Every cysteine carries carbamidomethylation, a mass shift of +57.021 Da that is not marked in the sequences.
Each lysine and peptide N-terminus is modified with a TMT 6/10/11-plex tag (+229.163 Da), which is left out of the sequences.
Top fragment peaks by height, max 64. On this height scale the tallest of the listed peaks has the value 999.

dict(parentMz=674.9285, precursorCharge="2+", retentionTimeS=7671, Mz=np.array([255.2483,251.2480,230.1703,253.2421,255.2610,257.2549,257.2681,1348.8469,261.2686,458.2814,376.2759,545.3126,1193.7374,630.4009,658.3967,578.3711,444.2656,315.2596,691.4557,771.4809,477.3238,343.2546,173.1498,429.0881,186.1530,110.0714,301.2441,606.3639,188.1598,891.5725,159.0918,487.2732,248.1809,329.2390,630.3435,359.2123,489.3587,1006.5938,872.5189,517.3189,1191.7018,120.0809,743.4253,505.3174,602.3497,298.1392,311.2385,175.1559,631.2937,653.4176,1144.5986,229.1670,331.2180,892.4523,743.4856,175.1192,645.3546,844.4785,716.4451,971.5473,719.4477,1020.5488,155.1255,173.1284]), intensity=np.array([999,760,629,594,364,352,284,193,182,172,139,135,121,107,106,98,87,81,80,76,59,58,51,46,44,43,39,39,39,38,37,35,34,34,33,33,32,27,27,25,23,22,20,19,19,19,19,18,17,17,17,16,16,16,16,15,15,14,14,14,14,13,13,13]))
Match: LDSILTTK
ID confidence: confident, 99%
Alternative assignments: none
Formula: C55[13C]8H111N11[15N]2O18 | Monoisotopic mass: 1347.8379 Da | Precursor error: +3.4 ppm | Cleavages seen: 7 of 7 | Protein match: C-type lectin domain family 4 member A-like (A0A3Q2GC08) | Position in protein: 151-158 | Organism: Cyprinodon variegatus | Observed mass: 1347.842 Da
Labelled peaks: 230.1703 whole tag; 1348.8469 precursor; 458.2814 b_2; 376.2759 y_1; 545.3126 b_3; 630.4009 a_4; 658.3967 b_4; 578.3711 y_3; 315.2596 a_1; 691.4557 y_4; 771.4809 b_5; 477.3238 y_2; 343.2546 b_1; 891.5725 y_6; 1006.5938 y_7; 517.3189 a_3; 743.4856 a_5

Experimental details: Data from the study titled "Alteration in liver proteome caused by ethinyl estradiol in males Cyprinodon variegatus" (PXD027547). Species sampled: Cyprinodon variegatus. Sample conditions: run type: fraction series; material: liver; sex: male; TMT mix: 5 ethinyl estradiol 100 ng/L pools and 5 solvent control (DMSO) pools; time: 7 days exposure. The proteins underwent trypsin digestion. For these measurements the instrument was LTQ Orbitrap Elite.